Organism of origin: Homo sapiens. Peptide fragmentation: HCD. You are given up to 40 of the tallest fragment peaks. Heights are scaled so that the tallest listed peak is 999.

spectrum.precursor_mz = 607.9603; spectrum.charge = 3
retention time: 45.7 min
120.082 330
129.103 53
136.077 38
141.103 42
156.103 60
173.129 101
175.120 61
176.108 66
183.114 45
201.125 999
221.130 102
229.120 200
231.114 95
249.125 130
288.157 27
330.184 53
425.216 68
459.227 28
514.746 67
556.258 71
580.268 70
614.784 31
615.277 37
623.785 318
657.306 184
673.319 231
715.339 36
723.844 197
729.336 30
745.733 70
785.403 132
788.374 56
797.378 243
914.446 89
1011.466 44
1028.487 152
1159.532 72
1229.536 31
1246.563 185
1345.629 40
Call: DIFTVSMN(+0.98)EKFDLVY [very likely, 90%]
PTMs: deamidation on N8; Chemical formula: C84H124N16O27S; Theoretical neutral mass: 1820.8543 Da; Protein match: Sulfotransferase 4A1 (SULT4A1, Q9BR01); Residues: 255-269
Labelled peaks:
120.082 330 <F immonium>
129.103 53 <?>
136.077 38 <Y immonium>
141.103 42 <?>
156.103 60 <?>
173.129 101 <?>
175.120 61 <?>
176.108 66 <?>
183.114 45 <?>
201.125 999 <a2>
221.130 102 <internal-FT-CO>
229.120 200 <b2>
231.114 95 <internal-FT-H2O>
249.125 130 <internal-FT>
288.157 27 <internal-TVS>
330.184 53 <?>
425.216 68 <?>
459.227 28 <b4-H2O>
514.746 67 <y8²⁺>
556.258 71 <?>
580.268 70 <y9²⁺>
614.784 31 <y10-H2O²⁺>
615.277 37 <y10-NH3²⁺>
623.785 318 <y10²⁺>
657.306 184 <b11²⁺>
673.319 231 <y11²⁺>
715.339 36 <?>
723.844 197 <y12²⁺>
729.336 30 <?>
745.733 70 <?>
785.403 132 <?>
788.374 56 <y13-H2O²⁺>
797.378 243 <y13²⁺>
914.446 89 <?>
1011.466 44 <y8-NH3>
1028.487 152 <y8>
1159.532 72 <y9>
1229.536 31 <y10-NH3>
1246.563 185 <y10>
1345.629 40 <y11>